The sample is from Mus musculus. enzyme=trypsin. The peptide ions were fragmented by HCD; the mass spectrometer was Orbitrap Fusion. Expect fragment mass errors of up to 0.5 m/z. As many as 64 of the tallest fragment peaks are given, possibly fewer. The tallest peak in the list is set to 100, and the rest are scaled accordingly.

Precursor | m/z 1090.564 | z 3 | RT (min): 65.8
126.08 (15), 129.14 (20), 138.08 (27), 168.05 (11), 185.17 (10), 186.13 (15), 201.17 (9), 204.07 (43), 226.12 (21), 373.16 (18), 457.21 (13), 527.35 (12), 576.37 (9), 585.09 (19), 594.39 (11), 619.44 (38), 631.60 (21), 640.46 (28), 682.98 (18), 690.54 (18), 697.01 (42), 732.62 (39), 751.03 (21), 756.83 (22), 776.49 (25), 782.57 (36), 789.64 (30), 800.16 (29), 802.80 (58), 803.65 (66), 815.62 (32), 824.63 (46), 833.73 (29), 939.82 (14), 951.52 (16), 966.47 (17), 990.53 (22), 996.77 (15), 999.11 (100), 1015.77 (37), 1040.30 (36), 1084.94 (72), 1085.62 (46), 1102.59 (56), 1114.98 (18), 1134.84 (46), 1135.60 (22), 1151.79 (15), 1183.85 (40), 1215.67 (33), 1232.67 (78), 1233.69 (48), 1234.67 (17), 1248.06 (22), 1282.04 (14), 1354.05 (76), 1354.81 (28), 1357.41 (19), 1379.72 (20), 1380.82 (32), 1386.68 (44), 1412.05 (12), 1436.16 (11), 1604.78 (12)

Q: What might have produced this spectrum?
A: {"GTLKGHNGWVTQIATTPQFPDMILSASRDK": "confident, 99%"}

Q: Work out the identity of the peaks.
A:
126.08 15 unknown
129.14 20 y1-H2O
138.08 27 unknown
168.05 11 unknown
185.17 10 unknown
186.13 15 unknown
201.17 9 unknown
204.07 43 unknown
226.12 21 unknown
373.16 18 unknown
457.21 13 b5
527.35 12 unknown
576.37 9 y5 or b6-H2O
585.09 19 unknown
594.39 11 b6
619.44 38 unknown
631.60 21 unknown
640.46 28 b12^2+
682.98 18 unknown
690.54 18 y12^2+ or b7-H2O
697.01 42 b13^2+
732.62 39 b14^2+
751.03 21 b21^3+
756.83 22 unknown
776.49 25 y7
782.57 36 unknown
789.64 30 unknown
800.16 29 unknown
802.80 58 unknown
803.65 66 unknown
815.62 32 unknown
824.63 46 b16-H2O^2+
833.73 29 b16^2+
939.82 14 y17^2+
951.52 16 b9
966.47 17 unknown
990.53 22 unknown
996.77 15 unknown
999.11 100 unknown
1015.77 37 unknown
1040.30 36 unknown
1084.94 72 prec-H2O^3+
1085.62 46 unknown
1102.59 56 unknown
1114.98 18 unknown
1134.84 46 unknown
1135.60 22 unknown
1151.79 15 b11 or y21-NH3^2+
1183.85 40 unknown
1215.67 33 unknown
1232.67 78 y11
1233.69 48 y11 iso1
1234.67 17 unknown
1248.06 22 b23^2+
1282.04 14 y23^2+
1354.05 76 unknown
1354.81 28 unknown
1357.41 19 unknown
1379.72 20 y12
1380.82 32 unknown
1386.68 44 unknown
1412.05 12 unknown
1436.16 11 y26^2+
1604.78 12 y14

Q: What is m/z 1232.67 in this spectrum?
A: The peak at m/z 1232.67 comes from y11, that is, the last 11 residues (PDMILSASRDK), charge 1+.